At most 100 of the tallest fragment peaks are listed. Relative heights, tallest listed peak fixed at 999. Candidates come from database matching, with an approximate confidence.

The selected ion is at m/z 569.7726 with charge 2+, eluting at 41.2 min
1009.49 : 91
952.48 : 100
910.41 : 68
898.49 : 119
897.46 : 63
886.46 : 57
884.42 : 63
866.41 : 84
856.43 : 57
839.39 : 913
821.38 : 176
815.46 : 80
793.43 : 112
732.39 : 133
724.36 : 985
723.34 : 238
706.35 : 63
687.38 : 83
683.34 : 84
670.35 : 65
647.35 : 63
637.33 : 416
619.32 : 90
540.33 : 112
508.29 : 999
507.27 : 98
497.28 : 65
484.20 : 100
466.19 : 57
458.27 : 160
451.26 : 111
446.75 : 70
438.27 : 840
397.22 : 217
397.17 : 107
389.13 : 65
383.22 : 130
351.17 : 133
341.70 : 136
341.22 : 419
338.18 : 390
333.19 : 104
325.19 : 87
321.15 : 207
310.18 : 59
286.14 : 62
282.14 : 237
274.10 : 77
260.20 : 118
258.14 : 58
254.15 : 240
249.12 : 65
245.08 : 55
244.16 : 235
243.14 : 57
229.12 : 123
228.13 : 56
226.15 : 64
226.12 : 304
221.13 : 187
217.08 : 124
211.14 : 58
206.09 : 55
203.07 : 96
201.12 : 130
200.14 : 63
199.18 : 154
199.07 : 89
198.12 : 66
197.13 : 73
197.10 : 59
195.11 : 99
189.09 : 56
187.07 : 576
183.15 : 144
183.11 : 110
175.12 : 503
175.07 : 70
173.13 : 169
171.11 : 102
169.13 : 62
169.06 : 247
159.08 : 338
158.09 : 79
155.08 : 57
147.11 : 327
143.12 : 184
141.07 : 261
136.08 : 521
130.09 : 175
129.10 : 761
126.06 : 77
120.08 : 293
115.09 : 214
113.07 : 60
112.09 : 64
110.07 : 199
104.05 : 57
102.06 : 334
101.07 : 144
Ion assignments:
| m/z | ion |
|---|---|
| 175.12 | y1 |
| 338.18 | y2 |
| 451.26 | y3 |
| 508.29 | y4 |
| 637.33 | y5 |
| 724.36 | y6 |
| 839.39 | y7 |
| 952.48 | y8 |
| 1009.49 | y9 |
| 187.07 | b2 |
| 158.09 | y1-NH3 |
| 321.15 | y2-NH3 |
| 619.32 | y5-H2O |
| 706.35 | y6-H2O |
| 821.38 | y7-H2O |
| 169.06 | b2-H2O |
| 282.14 | b3-H2O |
| 397.17 | b4-H2O |
| 484.20 | b5-H2O |
| 102.06 | a1 |
| 159.08 | a2 |
| 143.12 | internal-GL-CO |
| 171.11 | internal-GL |
| 175.07 | internal-DS-CO |
| 189.09 | internal-SE-CO |
| 199.07 | internal-SE-H2O |
| 201.12 | internal-LD-CO |
| 203.07 | internal-DS |
| 217.08 | internal-SE |
| 229.12 | internal-LD |
| 274.10 | internal-SEG |
| 286.14 | internal-GLD |
| 389.13 | internal-DSEG |
| 112.09 | immonium R-NH3 |
| 136.08 | immonium Y |
Putative IDs:
* EGLDSEGIYR: very high, 99%
Formula: C48H75N13O19
Calculated monoisotopic mass: 1137.5302 Da
Share of listed intensity explained: 49%
Bonds covered: 9 of 9
Precursor neutral mass: 1137.531 Da

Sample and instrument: The sample comes from Drosophila melanogaster. Protein cleavage by trypsin. The instrument was Q Exactive, and the fragmentation method was HCD.